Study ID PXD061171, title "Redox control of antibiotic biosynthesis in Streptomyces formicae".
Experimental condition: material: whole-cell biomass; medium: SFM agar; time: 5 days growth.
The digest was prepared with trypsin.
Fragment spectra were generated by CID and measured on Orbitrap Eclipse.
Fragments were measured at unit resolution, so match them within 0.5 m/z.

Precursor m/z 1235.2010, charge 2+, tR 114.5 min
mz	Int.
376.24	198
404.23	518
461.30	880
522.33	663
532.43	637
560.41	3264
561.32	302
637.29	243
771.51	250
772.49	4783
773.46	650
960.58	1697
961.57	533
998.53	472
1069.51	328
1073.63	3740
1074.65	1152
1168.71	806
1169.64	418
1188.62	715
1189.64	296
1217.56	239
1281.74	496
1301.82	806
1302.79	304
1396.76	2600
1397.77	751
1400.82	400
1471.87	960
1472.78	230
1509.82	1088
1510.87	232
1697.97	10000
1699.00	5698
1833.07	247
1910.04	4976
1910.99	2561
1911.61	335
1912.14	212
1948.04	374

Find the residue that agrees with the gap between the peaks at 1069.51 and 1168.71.
The match is valine (V): gap 99.20, residue mass 99.07.

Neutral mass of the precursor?
2468.387 Da. Working: subtract the proton mass 1.00728 from the m/z, then multiply by 2.

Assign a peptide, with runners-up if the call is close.
(+304.21)-VGVPDPEAVIDLPLIDLFSR
P(correct): 99%
Alternative assignments: -

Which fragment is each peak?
[(522.33, "y4"), (637.29, "y5"), (960.58, "y8"), (1073.63, "y9"), (1188.62, "y10"), (1301.82, "y11"), (1400.82, "y12"), (1471.87, "y13"), (1697.97, "y15"), (1910.04, "y17"), (404.23, "b1"), (461.30, "b2"), (560.41, "b3"), (772.49, "b5"), (998.53, "b7"), (1069.51, "b8"), (1168.71, "b9"), (1281.74, "b10"), (1396.76, "b11"), (1509.82, "b12"), (1833.07, "b15"), (1948.04, "b16"), (376.24, "a1"), (532.43, "a3"), (561.32, "b3 isotope"), (773.46, "b5 isotope"), (961.57, "y8 isotope"), (1074.65, "y9 isotope"), (1169.64, "b9 isotope"), (1189.64, "y10 isotope"), (1302.79, "y11 isotope"), (1397.77, "b11 isotope"), (1472.78, "y13 isotope"), (1510.87, "b12 isotope"), (1699.00, "y15 isotope"), (1910.99, "y17 isotope")]